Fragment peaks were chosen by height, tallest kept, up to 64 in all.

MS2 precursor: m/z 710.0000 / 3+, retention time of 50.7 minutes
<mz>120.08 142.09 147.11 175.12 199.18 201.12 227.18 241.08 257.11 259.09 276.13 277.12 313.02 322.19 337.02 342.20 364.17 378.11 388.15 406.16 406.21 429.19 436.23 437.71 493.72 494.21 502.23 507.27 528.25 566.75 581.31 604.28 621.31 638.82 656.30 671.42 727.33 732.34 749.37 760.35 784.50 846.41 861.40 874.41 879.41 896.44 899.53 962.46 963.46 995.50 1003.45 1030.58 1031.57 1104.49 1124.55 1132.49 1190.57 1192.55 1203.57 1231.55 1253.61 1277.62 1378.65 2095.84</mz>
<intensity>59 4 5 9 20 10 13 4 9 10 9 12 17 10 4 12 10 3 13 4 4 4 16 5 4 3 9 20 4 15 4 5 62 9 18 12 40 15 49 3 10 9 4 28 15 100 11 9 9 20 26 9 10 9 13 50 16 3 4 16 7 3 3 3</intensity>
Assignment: [Acetyl]-DKNEQAFEEVFQNANFR
Chance of being right: 0.98
Modifications: acetylation on the N-terminus
Calculated mass: 2126.9657 Da
Matched intensity: 49%
Bonds covered: 9 of 16
Species: Homo sapiens
Neutral mass: 2126.978 Da
Marked peaks: 896.44 = y7; 621.31 = y5; 120.08 = F immonium; 749.37 = y6; 507.27 = y4; 995.50 = y8; 436.23 = y3; 879.41 = y7-NH3; 732.34 = y6-NH3; 388.15 = int(FEE-H2O); 1124.55 = y9; 277.12 = int(FE); 322.19 = y2; 259.09 = int(EE); 276.13 = int(FQ); 175.12 = y1; 604.28 = y5-NH3; 406.16 = int(FEE); 241.08 = int(EE-H2O); 429.19 = b7-H2O++

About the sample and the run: Organism: Homo sapiens. The protease here was trypsin. The fragments were produced by HCD.